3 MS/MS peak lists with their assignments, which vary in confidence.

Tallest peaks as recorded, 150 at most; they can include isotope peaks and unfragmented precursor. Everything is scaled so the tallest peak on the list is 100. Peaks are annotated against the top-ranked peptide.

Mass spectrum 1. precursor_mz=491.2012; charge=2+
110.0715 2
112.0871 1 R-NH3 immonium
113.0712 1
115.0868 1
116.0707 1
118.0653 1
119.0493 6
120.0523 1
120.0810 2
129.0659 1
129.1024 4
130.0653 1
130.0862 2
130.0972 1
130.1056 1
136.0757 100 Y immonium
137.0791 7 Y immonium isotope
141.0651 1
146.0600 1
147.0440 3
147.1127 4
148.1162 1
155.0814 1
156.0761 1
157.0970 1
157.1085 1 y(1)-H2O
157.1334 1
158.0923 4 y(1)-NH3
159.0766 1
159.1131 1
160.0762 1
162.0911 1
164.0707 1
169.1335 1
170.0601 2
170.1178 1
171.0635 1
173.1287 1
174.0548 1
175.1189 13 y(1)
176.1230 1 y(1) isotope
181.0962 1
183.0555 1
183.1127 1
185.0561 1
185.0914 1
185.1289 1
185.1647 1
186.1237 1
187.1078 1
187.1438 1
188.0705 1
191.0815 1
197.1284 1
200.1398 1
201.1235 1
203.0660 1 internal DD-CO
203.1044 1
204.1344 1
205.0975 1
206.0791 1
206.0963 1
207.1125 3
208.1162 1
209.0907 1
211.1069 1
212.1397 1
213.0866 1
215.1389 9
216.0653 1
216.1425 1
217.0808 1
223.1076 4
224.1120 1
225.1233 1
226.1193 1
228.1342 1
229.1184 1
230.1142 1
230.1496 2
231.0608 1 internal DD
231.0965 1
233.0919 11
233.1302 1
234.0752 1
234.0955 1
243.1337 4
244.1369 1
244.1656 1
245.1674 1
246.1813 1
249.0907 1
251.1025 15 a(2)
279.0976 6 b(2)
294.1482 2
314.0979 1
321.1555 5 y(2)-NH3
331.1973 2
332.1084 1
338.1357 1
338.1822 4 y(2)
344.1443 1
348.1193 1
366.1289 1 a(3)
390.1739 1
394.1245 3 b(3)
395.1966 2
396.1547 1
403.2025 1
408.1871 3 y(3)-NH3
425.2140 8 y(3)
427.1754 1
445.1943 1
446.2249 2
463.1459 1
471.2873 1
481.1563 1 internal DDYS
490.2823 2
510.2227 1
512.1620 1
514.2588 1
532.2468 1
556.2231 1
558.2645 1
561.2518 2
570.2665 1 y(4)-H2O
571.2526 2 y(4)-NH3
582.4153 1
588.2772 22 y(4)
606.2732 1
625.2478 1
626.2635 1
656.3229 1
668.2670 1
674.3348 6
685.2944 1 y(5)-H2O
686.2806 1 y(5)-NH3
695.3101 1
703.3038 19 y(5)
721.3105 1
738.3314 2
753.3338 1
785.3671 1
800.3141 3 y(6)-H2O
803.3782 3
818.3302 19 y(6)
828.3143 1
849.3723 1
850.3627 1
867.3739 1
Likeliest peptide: YDDYSYR, probability 0.95
Mods: none
Formula: C44H56N10O16
Theoretical neutral mass: 980.3876 Da
Cleavages seen: 6 of 6

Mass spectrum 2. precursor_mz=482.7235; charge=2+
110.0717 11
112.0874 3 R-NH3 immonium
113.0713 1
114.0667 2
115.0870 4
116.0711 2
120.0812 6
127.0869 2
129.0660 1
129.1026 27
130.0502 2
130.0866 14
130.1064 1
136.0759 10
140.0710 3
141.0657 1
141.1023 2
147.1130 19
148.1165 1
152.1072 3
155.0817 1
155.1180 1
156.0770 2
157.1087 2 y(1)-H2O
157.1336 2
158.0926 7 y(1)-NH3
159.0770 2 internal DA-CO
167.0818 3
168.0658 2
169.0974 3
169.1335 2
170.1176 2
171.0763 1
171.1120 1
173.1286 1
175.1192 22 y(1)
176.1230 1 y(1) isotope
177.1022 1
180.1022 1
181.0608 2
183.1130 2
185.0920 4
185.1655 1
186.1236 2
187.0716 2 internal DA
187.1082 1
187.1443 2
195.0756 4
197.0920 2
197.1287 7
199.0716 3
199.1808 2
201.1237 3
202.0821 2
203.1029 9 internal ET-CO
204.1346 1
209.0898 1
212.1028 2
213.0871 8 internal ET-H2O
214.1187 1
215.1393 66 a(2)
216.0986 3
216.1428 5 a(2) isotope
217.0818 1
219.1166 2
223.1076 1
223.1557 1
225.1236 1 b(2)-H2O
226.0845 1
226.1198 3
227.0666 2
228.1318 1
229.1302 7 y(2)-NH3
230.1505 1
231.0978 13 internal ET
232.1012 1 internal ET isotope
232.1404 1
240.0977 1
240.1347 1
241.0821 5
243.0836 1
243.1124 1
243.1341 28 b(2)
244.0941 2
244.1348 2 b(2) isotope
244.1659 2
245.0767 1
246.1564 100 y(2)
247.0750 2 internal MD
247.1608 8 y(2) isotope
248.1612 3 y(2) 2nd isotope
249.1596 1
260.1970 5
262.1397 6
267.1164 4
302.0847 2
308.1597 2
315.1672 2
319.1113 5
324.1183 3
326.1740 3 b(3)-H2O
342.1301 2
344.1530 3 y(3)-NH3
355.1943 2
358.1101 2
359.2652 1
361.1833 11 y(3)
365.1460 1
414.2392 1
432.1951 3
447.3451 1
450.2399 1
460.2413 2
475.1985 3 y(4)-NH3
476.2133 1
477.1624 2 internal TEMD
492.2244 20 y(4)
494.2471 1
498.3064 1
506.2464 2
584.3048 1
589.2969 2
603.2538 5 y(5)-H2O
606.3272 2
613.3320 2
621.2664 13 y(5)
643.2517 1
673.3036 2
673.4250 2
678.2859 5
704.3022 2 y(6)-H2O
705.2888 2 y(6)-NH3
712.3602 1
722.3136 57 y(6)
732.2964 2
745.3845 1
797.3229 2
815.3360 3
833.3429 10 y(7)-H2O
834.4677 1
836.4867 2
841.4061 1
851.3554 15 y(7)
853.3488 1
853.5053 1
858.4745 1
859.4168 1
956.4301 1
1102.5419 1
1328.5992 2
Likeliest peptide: LETEMDAR, probability 0.99
Mods: none
Formula: C38H65N11O16S
Theoretical neutral mass: 963.4331 Da
Cleavages seen: 7 of 7

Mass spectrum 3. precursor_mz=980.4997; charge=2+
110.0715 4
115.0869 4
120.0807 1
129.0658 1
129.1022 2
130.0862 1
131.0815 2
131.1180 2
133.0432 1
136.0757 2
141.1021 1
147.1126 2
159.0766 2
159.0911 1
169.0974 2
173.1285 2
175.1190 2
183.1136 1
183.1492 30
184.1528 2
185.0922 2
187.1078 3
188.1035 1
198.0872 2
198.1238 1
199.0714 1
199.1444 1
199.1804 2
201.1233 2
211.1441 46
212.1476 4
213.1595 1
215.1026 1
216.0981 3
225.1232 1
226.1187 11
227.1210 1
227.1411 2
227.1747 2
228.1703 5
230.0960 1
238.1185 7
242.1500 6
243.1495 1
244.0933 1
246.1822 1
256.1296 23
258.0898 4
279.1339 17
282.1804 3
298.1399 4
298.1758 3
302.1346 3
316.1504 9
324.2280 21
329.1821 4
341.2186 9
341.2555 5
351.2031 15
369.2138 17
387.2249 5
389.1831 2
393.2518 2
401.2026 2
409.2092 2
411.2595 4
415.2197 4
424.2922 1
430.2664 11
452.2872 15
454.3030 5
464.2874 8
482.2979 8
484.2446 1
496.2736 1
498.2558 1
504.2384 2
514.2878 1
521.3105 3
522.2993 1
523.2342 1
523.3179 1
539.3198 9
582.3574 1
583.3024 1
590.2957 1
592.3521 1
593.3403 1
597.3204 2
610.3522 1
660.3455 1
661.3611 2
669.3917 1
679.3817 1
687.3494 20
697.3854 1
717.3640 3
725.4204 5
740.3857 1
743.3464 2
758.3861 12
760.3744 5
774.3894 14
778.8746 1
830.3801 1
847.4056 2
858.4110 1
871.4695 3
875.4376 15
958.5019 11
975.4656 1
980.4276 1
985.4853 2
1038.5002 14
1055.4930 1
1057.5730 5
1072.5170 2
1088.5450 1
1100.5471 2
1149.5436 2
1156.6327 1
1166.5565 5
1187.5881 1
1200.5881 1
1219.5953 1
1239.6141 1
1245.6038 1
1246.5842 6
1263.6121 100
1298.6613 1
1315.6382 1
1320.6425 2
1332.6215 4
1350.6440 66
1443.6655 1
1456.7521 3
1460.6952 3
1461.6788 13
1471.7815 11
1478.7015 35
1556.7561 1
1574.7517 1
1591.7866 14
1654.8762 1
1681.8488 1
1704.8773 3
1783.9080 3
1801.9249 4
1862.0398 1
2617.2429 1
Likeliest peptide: unassigned

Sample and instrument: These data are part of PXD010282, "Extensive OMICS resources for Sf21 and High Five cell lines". The study's record names Spodoptera frugiperda and Trichoplusia ni. The digestion used trypsin. Note that fragments of known charge are reported as if singly charged.